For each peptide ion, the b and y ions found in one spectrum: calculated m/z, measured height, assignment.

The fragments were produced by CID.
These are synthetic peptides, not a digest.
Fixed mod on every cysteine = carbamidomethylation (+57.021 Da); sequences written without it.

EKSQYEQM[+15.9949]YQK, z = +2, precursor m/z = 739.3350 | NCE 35
[258.145:11] <b2>; [275.171:9] <y2>; [345.177:12] <b3>; [357.168:3] <y5 2+>; [438.235:22] <y3>; [447.204:1] <b7 2+>; [473.235:10] <b4>; [503.221:1] <y7 2+>; [567.250:14] <y8 2+>; [585.270:81] <y4>
[610.766:1] <y9 2+>; [636.299:10] <b5>; [666.282:72] <b10 2+>; [674.814:30] <y10 2+>; [713.329:100] <y5>; [765.341:12] <b6>; [842.371:48] <y6>; [893.400:7] <b7>; [1005.435:73] <y7>; [1040.435:70] <b8>
[1133.493:18] <y8>; [1203.499:11] <b9>; [1220.525:81] <y9>; [1331.557:14] <b10>

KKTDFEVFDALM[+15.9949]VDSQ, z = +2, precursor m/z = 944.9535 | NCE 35
[349.135:2] <y3>; [358.245:1] <b3>; [448.204:6] <y4>; [473.272:9] <b4>; [498.263:1] <b8 2+>; [591.295:1] <b10 2+>; [595.239:12] <y5>; [620.340:6] <b5>; [647.838:2] <b11 2+>; [708.323:8] <y6>
[721.355:10] <b12 2+>; [749.383:19] <b6>; [770.889:28] <b13 2+>; [779.360:20] <y7>; [828.403:100] <b14 2+>; [848.451:48] <b7>; [871.919:37] <b15 2+>; [894.387:11] <y8>; [995.520:32] <b8>; [1041.456:19] <y9>
[1110.547:60] <b9>; [1140.524:7] <y10>; [1181.584:19] <b10>; [1269.567:3] <y11>; [1294.668:40] <b11>; [1416.635:7] <y12>; [1441.703:15] <b12>; [1531.662:1] <y13>; [1540.772:8] <b13>; [1632.710:2] <y14>
[1655.799:6] <b14>; [1742.831:2] <b15>; [1760.805:2] <y15>

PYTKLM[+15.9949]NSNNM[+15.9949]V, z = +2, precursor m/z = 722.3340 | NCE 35
[261.123:25] <b2>; [265.122:27] <y2>; [362.171:45] <b3>; [379.165:29] <y3>; [476.234:6] <b8 2+>; [490.266:52] <b4>; [493.208:28] <y4>; [533.255:5] <b9 2+>; [580.240:55] <y5>; [590.277:38] <b10 2+>
[592.276:12] <y10 2+>; [603.350:57] <b5>; [663.794:96] <b11 2+>; [673.808:61] <y11 2+>; [694.282:84] <y6>; [750.385:100] <b6>; [841.318:54] <y7>; [864.428:81] <b7>; [951.460:42] <b8>; [954.402:53] <y8>
[1065.503:55] <b9>; [1082.497:38] <y9>; [1179.546:41] <b10>; [1183.545:84] <y10>; [1326.582:2] <b11>; [1346.608:4] <y11>

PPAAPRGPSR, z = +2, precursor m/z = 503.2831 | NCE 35
[175.119:12] <y1>; [195.113:3] <b2>; [262.151:3] <y2>; [266.150:5] <b3>; [286.667:2] <y5 2+>; [324.185:2] <b7 2+>; [335.193:1] <y6 2+>; [337.187:11] <b4>; [359.204:5] <y3>; [370.712:7] <y7 2+>
[406.230:23] <y8 2+>; [416.225:27] <y4>; [416.227:27] <b9 2+>; [434.240:4] <b5>; [454.757:100] <y9 2+>; [572.326:2] <y5>; [590.341:10] <b6>; [647.362:3] <b7>; [669.379:14] <y6>; [740.416:3] <y7>
[744.415:1] <b8>; [811.453:4] <y8>; [831.447:13] <b9>; [908.506:7] <y9>

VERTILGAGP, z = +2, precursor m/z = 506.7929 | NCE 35
[173.092:64] <y2>; [229.118:11] <b2>; [244.129:4] <y3>; [301.151:33] <y4>; [385.219:12] <b3>; [385.232:12] <b7 2+>; [414.235:21] <y5>; [420.751:6] <b8 2+>; [449.261:33] <b9 2+>; [457.259:4] <y9 2+>
[486.267:12] <b4>; [527.319:1] <y6>; [599.351:22] <b5>; [628.366:5] <y7>; [712.435:69] <b6>; [769.457:16] <b7>; [784.468:7] <y8>; [840.494:100] <b8>; [897.515:55] <b9>

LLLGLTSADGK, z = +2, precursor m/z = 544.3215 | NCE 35
[204.134:4] <y2>; [227.175:36] <b2>; [239.119:1] <y5 2+>; [319.161:3] <y3>; [340.259:10] <b3>; [346.185:1] <y7 2+>; [390.198:4] <y4>; [397.281:9] <b4>; [431.237:25] <y9 2+>; [477.230:13] <y5>
[487.779:4] <y10 2+>; [510.365:21] <b5>; [578.278:35] <y6>; [611.413:7] <b6>; [691.362:12] <y7>; [698.445:2] <b7>; [748.384:52] <y8>; [769.482:2] <b8>; [861.468:100] <y9>; [884.509:6] <b9>
[941.530:1] <b10>; [974.552:2] <y10>

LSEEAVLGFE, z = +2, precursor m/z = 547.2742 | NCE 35
[201.123:1] <b2>; [295.129:4] <y2>; [330.166:1] <b3>; [352.150:13] <y3>; [459.209:6] <b4>; [465.234:100] <y4>; [530.246:20] <b5>; [564.303:11] <y5>; [629.314:89] <b6>; [635.340:3] <y6>
[742.398:21] <b7>; [764.383:1] <y7>; [799.420:3] <b8>; [893.425:1] <y8>; [946.488:10] <b9>; [980.457:1] <y9>

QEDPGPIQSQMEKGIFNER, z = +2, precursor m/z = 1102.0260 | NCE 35
[373.135:3] <b3>; [418.204:10] <y3>; [470.188:2] <b4>; [527.210:1] <b5>; [562.282:4] <y9 2+>; [565.273:52] <y4>; [624.262:1] <b6>; [626.311:2] <y10 2+>; [678.357:12] <y5>; [735.378:100] <y6>
[737.346:19] <b7>; [763.351:1] <b14 2+>; [790.398:4] <y13 2+>; [863.473:70] <y7>; [865.405:16] <b8>; [893.427:4] <b16 2+>; [950.449:3] <b17 2+>; [952.437:8] <b9>; [992.516:24] <y8>; [1014.970:6] <b18 2+>
[1037.997:10] <y18 2+>; [1080.496:16] <b10>; [1123.556:25] <y9>; [1211.536:6] <b11>; [1251.615:13] <y10>; [1338.647:43] <y11>; [1340.579:26] <b12>; [1466.706:28] <y12>; [1468.674:15] <b13>; [1525.695:1] <b14>
[1579.790:1] <y13>; [1638.779:6] <b15>; [1676.842:8] <y14>; [1733.864:1] <y15>; [1785.848:2] <b16>; [1830.917:13] <y16>; [1899.891:1] <b17>; [1945.944:1] <y17>

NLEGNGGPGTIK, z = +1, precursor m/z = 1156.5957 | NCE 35
[357.177:2] <b3>; [361.245:2] <y3>; [414.198:4] <b4>; [418.266:2] <y4>; [515.319:46] <y5>; [528.241:1] <b5>; [572.340:16] <y6>; [585.263:3] <b6>; [629.362:52] <y7>; [642.284:4] <b7>
[739.337:1] <b8>; [743.405:15] <y8>; [796.358:2] <b9>; [800.426:100] <y9>; [897.406:9] <b10>; [929.469:44] <y10>; [1010.490:11] <b11>; [1042.553:16] <y11>

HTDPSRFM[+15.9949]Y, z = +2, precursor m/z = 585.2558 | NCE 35
[182.081:1] <y1>; [226.100:1] <b4 2+>; [239.114:22] <b2>; [329.117:1] <y2>; [354.141:41] <b3>; [360.163:1] <y5 2+>; [408.689:5] <y6 2+>; [421.201:1] <b7 2+>; [466.203:1] <y7 2+>; [476.185:3] <y3>
[494.719:19] <b8 2+>; [516.726:2] <y8 2+>; [538.226:1] <b5>; [632.286:2] <y4>; [694.327:2] <b6>; [719.318:2] <y5>; [816.371:100] <y6>; [841.395:1] <b7>; [931.398:38] <y7>; [988.431:1] <b8>
[1032.446:22] <y8>